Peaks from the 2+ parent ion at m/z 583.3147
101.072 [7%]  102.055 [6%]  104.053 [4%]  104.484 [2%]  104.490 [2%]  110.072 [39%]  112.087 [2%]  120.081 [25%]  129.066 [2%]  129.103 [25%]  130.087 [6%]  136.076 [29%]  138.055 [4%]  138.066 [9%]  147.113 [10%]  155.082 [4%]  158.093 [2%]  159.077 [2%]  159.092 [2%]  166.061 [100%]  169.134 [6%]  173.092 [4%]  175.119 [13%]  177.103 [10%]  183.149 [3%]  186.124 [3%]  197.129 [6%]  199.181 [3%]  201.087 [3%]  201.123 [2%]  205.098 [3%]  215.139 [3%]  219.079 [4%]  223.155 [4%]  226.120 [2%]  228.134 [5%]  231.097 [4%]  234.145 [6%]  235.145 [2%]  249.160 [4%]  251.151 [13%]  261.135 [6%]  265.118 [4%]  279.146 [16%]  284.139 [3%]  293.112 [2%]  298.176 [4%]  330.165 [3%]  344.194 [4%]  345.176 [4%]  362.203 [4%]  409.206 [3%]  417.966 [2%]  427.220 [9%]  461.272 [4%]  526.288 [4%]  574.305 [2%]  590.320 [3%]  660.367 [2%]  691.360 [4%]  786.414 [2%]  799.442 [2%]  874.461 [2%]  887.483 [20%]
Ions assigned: [(147.113, "y_1"), (234.145, "y_2"), (362.203, "y_3"), (461.272, "y_4"), (590.320, "y_5"), (691.360, "y_6"), (887.483, "y_8"), (166.061, "b_1"), (279.146, "b_2"), (129.103, "y_1-H2O"), (130.087, "y_1-NH3"), (344.194, "y_3-H2O"), (345.176, "y_3-NH3"), (261.135, "b_2-H2O"), (786.414, "b_7-H2O"), (138.066, "a_1"), (251.151, "a_2"), (574.305, "precursor-H2O²⁺"), (169.134, "internal-PV-CO"), (197.129, "internal-PV"), (201.123, "internal-VT"), (228.134, "internal-VQ"), (231.097, "internal-TE"), (298.176, "internal-PVT"), (330.165, "internal-VTE"), (427.220, "internal-PVTE"), (526.288, "internal-PVTEV"), (101.072, "imm. Q"), (102.055, "imm. E"), (110.072, "imm. H")]
Best match: [Formyl]-HLPVTEVQSK (prob. 90%)
Modified residues: formylation on the N-terminus
Calculated monoisotopic mass: 1164.6139 Da
Bonds covered: 8 of 9
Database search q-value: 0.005
From protein: Isoleucine--tRNA ligase (ileS, Q7WKD5)
Species: Bordetella bronchiseptica
Measured neutral mass: 1164.615 Da

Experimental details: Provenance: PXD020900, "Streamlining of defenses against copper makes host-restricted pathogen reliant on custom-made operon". The specimen is from Bordetella bronchiseptica. Conditions of this sample: material: cells; medium: Stainer-Scholte medium. Proteins were digested with trypsin. Instrument: Q Exactive.